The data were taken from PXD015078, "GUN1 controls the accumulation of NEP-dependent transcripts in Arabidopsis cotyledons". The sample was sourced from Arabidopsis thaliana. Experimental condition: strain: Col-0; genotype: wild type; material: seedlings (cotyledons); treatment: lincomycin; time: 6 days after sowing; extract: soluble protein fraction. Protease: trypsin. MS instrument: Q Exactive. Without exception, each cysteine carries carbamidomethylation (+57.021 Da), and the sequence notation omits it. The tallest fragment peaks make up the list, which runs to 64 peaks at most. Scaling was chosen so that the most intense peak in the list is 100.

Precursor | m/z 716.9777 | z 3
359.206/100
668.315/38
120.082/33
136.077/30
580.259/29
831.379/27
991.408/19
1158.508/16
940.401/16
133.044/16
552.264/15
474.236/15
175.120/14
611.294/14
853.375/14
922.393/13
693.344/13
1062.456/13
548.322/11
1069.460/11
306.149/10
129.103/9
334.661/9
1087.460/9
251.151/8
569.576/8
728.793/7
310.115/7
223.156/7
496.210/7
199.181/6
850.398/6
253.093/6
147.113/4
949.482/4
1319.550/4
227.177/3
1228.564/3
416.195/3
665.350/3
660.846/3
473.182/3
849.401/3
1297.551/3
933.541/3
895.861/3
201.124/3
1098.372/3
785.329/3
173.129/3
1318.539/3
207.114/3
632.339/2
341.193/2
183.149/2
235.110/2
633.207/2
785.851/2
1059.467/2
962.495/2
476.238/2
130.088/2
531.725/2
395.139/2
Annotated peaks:
* 359.206 = y3
* 668.315 = y6
* 120.082 = immonium F
* 136.077 = immonium Y
* 580.259 = b5
* 831.379 = y7
* 991.408 = y8
* 1158.508 = b10
* 940.401 = b8
* 133.044 = immonium C(cam)
* 552.264 = a5
* 474.236 = y4
* 175.120 = y1
* 611.294 = y5
* 853.375 = b7
* 922.393 = b8-H2O
* 693.344 = b6
* 1062.456 = y9
* 1069.460 = b9-H2O
* 306.149 = y5^2+
* 334.661 = y6^2+
* 251.151 = internal LH
* 728.793 = y12^2+
* 310.115 = internal GHD
* 223.156 = internal LH-CO
* 496.210 = y8^2+
* 253.093 = internal HD
* 1319.550 = b11 isotope
* 416.195 = y7^2+
* 665.350 = a6
* 473.182 = internal YGHD
* 895.861 = b15^2+
* 201.124 = internal SL
* 785.329 = y13^2+
* 173.129 = internal SL-CO
* 1318.539 = b11
* 207.114 = internal SF-CO
* 341.193 = y3-H2O
* 235.110 = internal SF
* 531.725 = y9^2+
* 395.139 = internal CSF
Suggested sequence: (pyro)-QMSLHLCSFACYGHDPSR [almost certain, 99%]
Mods: cyclisation to pyroglutamate on the N-terminus | Calculated monoisotopic mass: 2147.8976 Da | Precursor mass error: +6.4 ppm | Bond coverage: 12 of 17 | Organism: Arabidopsis thaliana